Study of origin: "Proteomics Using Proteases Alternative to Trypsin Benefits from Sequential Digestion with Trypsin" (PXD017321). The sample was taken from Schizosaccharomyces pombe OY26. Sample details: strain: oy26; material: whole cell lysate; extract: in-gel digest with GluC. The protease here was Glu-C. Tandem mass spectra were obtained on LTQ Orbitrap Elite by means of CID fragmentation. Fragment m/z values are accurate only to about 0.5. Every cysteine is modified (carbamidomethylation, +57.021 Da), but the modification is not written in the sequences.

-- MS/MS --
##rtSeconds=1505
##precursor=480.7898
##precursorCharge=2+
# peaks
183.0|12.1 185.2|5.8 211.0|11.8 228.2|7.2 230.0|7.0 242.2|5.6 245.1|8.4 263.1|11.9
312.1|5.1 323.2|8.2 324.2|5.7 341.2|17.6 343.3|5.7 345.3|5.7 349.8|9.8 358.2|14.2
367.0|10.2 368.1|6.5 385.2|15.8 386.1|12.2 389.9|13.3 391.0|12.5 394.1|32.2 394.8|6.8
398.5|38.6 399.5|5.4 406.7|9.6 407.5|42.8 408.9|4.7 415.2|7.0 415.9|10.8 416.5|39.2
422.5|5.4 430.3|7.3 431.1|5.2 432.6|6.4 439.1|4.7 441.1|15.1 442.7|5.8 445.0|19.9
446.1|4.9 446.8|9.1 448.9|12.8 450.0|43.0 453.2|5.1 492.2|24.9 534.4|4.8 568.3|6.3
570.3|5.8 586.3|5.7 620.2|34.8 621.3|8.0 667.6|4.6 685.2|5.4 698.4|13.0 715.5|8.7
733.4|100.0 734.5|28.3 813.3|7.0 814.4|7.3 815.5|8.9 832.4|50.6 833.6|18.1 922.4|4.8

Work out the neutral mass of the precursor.
By the relation M = (m/z − 1.00728) × 2, M is 959.565 Da.

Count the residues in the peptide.
Number of residues: 8.

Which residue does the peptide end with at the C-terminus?
Glutamate, symbol E.

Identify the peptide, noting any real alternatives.
KVLKTKDE, almost certain, 99%

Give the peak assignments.
  263.1 y(2)
  492.2 y(4)
  620.2 y(5)
  733.4 y(6)
  832.4 y(7)
  228.2 b(2)
  341.2 b(3)
  570.3 b(5)
  698.4 b(6)
  349.8 b(6)²⁺
  813.3 b(7)
  358.2 y(6)-H2O²⁺
  814.4 y(7)-H2O
  211.0 b(2)-NH3
  323.2 b(3)-H2O
  621.3 y(5) 13C
  734.5 y(6) 13C
  833.6 y(7) 13C

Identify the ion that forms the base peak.
That peak, m/z 733.4, is y(6): the last 6 residues (LKTKDE), charge 1+.